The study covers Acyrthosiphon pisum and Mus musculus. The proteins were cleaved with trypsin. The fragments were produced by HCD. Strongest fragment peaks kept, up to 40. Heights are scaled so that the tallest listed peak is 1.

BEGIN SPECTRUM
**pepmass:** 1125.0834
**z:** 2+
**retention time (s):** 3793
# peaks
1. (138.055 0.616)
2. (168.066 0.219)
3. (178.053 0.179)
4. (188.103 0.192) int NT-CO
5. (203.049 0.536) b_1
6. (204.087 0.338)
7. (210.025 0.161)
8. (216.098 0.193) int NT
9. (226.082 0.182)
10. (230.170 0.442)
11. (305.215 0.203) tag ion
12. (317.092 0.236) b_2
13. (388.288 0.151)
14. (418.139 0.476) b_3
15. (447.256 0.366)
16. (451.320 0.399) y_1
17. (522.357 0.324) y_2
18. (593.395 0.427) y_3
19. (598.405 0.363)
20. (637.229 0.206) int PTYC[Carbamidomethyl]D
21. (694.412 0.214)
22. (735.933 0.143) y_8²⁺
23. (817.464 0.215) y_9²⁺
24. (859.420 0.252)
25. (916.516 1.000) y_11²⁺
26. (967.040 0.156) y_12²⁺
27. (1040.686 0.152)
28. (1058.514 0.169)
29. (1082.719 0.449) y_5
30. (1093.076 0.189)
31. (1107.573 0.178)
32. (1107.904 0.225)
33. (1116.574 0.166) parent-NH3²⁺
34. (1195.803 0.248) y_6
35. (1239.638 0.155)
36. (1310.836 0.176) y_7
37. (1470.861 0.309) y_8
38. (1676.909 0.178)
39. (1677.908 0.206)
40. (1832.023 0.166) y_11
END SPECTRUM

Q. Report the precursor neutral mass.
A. Take the m/z, subtract 1.00728, multiply what remains by 2, and you get 2248.152 Da.

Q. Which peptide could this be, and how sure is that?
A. [Acetyl]-C[Carbamidomethyl]NTPTYC[Carbamidomethyl]DLGK[TMTpro]AAK[TMTpro] (99%)

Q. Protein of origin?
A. Non-selective voltage-gated ion channel VDAC3 (Vdac3, Q60931, Mus musculus), residues 2 to 15.

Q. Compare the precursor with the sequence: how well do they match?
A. From the calculated m/z, 1125.0811, an error of +2.0 ppm follows.